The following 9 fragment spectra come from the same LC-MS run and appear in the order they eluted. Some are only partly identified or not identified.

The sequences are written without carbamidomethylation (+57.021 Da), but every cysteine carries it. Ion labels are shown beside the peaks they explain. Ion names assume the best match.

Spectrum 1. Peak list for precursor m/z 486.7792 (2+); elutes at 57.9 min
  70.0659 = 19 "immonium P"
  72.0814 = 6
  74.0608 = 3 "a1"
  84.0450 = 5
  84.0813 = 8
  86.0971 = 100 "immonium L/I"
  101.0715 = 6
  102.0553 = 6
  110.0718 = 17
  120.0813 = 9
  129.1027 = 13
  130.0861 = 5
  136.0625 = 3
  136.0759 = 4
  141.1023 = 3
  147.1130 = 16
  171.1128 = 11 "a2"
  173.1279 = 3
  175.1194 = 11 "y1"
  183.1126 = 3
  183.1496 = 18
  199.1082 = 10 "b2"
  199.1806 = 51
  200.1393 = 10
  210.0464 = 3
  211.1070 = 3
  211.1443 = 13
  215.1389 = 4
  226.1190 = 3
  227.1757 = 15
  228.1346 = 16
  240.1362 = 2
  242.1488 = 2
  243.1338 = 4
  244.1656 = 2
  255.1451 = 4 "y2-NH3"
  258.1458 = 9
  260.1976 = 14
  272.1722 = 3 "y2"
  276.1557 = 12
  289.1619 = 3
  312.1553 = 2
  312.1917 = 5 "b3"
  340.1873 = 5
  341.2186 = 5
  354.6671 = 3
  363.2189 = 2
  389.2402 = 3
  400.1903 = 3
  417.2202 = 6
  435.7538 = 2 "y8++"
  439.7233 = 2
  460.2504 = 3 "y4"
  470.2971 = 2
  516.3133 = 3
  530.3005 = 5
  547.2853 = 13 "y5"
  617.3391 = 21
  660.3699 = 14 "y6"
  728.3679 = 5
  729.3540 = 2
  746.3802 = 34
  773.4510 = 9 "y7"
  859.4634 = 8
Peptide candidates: {"TPLLSSTPR with an M+1 precursor": "90%"}

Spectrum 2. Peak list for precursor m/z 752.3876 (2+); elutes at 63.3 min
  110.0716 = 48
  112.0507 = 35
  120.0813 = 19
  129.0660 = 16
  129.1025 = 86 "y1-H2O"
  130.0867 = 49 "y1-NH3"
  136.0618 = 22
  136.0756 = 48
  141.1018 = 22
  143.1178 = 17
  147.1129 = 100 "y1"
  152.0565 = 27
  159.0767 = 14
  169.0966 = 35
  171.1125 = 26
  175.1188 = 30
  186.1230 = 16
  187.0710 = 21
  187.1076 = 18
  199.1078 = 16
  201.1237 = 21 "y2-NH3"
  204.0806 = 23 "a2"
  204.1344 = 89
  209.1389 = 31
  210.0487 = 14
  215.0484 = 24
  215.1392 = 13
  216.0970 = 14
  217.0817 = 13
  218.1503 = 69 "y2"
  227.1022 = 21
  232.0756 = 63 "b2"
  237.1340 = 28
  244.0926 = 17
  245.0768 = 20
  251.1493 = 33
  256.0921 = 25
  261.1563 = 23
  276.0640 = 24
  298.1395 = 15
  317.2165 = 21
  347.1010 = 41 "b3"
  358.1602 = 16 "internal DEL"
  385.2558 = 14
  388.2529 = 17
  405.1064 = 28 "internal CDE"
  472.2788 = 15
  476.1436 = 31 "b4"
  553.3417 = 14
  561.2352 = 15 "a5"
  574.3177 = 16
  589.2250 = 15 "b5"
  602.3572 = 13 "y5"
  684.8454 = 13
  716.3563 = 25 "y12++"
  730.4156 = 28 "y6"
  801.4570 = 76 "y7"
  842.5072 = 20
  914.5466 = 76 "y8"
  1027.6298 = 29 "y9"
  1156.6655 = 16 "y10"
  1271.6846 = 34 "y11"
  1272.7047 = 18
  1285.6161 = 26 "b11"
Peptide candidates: {"ACDELLAQRVEAK with an M+1 precursor": "99%"}

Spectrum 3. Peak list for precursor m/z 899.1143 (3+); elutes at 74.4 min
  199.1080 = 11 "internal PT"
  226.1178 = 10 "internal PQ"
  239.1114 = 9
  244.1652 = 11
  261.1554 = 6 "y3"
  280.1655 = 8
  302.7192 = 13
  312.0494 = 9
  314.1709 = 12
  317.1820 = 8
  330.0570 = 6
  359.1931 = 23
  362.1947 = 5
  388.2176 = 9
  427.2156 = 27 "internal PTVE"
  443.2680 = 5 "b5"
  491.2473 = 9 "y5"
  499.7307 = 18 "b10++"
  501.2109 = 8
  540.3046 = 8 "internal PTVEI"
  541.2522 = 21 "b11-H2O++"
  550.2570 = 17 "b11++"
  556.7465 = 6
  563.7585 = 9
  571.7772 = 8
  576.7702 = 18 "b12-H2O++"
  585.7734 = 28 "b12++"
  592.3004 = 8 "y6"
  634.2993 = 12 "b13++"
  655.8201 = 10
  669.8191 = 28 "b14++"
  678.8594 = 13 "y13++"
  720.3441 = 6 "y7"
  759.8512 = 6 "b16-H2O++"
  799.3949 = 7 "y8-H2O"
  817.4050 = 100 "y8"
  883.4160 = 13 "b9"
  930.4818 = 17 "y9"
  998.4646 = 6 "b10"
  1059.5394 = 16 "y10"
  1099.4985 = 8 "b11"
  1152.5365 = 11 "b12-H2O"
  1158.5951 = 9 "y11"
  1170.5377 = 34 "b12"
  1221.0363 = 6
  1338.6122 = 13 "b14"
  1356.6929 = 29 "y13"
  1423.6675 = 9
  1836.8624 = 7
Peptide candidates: {"KGSGISESHDTAPAPTVEIPQTTEGGK with an M+1 precursor": "99%"}

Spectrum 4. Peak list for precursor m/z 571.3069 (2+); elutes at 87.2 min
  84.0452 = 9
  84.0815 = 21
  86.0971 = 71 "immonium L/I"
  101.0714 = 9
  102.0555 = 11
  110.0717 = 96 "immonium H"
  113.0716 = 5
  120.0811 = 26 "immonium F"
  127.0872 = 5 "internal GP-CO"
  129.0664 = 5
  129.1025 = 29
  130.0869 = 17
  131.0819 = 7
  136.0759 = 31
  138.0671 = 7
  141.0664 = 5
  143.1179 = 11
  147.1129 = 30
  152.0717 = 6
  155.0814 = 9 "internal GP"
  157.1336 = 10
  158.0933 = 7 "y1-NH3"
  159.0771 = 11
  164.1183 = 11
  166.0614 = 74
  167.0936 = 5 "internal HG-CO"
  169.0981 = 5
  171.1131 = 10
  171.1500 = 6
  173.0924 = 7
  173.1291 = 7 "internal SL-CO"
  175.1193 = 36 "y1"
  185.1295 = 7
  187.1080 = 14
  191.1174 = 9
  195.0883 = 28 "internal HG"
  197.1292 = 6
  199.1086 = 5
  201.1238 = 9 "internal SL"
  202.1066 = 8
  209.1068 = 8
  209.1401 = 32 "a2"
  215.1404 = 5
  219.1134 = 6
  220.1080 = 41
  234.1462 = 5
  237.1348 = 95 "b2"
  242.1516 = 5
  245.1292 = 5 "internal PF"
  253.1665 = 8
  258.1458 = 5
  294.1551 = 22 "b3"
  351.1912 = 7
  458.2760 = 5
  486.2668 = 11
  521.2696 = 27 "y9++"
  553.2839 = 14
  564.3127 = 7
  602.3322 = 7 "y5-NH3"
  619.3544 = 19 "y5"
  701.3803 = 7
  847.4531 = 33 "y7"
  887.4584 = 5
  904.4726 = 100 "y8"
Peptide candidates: {"VHGPMPFSLR with an M+1 precursor": "99%"}

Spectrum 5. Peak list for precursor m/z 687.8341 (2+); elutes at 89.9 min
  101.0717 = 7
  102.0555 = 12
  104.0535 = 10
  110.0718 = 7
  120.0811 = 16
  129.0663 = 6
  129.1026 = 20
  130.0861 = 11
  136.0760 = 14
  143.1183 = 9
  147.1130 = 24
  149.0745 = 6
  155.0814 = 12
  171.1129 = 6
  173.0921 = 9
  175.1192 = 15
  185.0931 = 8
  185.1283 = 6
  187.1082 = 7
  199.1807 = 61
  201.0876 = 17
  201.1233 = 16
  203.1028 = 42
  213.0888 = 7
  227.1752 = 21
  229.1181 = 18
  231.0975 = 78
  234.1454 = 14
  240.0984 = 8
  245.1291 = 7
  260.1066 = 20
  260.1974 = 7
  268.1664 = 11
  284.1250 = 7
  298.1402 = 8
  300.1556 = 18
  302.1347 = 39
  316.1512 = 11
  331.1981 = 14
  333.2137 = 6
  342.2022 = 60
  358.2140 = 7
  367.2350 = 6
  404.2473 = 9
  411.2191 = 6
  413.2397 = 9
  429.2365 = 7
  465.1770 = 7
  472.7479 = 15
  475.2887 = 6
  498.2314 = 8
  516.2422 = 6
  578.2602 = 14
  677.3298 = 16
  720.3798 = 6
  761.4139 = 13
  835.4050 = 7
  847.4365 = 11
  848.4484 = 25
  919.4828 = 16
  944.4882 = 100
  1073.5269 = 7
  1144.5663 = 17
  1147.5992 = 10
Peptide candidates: unknown

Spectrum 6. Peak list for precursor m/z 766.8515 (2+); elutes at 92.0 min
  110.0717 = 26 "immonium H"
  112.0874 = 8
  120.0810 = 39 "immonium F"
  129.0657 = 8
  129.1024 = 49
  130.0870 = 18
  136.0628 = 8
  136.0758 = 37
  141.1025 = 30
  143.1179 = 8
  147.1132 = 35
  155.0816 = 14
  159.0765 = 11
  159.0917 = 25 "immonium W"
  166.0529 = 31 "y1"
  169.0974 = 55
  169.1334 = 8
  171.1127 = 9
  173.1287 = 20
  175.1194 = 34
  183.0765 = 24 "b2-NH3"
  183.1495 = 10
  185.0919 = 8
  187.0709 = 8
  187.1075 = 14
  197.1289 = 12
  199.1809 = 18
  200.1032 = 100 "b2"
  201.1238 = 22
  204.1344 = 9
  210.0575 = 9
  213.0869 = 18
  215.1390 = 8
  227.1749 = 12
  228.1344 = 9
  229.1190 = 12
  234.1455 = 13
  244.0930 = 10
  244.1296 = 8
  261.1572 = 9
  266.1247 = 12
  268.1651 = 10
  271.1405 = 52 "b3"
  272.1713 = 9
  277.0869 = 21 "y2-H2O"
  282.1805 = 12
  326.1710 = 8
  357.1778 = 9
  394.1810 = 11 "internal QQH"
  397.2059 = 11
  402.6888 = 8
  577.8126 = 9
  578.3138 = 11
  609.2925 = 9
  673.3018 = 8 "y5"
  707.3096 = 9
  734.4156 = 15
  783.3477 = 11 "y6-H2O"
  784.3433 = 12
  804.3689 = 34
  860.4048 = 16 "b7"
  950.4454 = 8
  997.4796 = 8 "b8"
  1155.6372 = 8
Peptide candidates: {"AQAFWQQHQLEM(+15.99)": "30%"}

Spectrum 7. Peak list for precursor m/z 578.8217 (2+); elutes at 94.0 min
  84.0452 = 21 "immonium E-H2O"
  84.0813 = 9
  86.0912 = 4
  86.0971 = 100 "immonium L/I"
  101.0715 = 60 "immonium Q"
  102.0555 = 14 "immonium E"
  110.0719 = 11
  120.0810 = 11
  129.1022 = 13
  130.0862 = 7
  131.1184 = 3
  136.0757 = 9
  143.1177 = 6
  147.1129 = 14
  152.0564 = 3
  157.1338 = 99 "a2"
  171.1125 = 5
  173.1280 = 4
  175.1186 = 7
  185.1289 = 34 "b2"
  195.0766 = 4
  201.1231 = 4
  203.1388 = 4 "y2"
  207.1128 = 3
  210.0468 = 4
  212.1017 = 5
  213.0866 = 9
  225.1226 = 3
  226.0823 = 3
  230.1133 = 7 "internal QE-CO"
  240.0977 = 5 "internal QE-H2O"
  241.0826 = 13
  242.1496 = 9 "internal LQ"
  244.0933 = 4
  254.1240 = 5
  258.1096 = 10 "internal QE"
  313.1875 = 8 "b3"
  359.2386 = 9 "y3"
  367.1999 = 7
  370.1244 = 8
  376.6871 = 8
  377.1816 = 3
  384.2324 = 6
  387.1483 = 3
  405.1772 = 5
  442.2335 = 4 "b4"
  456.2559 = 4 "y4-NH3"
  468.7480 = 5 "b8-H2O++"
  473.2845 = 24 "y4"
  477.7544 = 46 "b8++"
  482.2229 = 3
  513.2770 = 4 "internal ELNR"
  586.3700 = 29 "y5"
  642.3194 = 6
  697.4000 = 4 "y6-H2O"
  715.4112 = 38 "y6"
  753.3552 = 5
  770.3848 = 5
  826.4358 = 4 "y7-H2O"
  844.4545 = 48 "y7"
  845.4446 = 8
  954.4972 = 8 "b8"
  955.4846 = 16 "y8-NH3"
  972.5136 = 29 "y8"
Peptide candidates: {"ALQEELNRLA": "99%"}

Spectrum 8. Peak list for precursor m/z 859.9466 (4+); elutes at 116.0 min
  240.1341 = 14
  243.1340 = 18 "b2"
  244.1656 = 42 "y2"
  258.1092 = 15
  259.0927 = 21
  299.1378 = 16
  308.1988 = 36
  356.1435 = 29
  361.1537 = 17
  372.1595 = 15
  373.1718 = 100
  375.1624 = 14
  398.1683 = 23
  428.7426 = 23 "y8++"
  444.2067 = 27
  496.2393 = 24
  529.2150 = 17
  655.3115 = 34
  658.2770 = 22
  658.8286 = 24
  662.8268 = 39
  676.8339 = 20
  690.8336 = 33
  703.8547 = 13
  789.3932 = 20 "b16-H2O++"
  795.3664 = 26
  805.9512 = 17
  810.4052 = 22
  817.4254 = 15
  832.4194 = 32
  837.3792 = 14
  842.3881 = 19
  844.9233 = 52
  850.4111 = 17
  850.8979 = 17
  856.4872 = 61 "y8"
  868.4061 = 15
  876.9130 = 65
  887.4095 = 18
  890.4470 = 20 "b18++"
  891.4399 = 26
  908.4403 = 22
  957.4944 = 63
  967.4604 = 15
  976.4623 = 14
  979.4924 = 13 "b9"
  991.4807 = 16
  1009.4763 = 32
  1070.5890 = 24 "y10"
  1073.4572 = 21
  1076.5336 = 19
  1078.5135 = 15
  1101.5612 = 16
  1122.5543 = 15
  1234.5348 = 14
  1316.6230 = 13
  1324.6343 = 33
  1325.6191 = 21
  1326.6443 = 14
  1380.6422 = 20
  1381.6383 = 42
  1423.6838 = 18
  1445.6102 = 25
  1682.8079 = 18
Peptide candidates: {"IEEKPEGPVTSQTAGAPSGSSNQLTLPTVESVPK with an M+1 precursor": "25%"}

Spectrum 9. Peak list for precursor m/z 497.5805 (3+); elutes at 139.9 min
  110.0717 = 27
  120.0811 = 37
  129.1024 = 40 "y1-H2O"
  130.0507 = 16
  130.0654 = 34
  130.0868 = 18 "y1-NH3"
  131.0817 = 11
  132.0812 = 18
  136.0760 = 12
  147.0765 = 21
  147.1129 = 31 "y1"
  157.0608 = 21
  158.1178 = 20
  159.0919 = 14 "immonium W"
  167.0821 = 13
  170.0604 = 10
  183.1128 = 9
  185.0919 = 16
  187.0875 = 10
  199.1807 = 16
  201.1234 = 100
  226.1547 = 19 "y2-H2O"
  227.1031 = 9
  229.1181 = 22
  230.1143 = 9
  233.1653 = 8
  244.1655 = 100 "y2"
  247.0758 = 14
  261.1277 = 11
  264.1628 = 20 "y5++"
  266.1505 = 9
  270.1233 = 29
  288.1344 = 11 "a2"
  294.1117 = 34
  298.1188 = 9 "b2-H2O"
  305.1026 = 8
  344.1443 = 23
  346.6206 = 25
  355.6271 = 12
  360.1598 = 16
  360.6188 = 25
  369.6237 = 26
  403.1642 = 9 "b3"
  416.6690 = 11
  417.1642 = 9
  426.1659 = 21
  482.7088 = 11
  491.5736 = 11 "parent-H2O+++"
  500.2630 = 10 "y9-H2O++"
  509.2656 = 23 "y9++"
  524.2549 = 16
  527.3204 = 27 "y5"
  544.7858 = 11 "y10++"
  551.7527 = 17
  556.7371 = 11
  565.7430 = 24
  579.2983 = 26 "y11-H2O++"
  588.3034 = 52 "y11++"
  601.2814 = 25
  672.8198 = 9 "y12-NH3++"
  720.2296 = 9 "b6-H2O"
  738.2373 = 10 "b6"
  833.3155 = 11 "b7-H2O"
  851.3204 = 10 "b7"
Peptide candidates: {"EWSAPELLPSVPK, carrying a calcium ion in place of two protons (+37.947 Da) at an undetermined site": "90%"}

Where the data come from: Species in the dataset: Caenorhabditis elegans and Homo sapiens. The protease here was trypsin. Acquired on Q Exactive HF with HCD.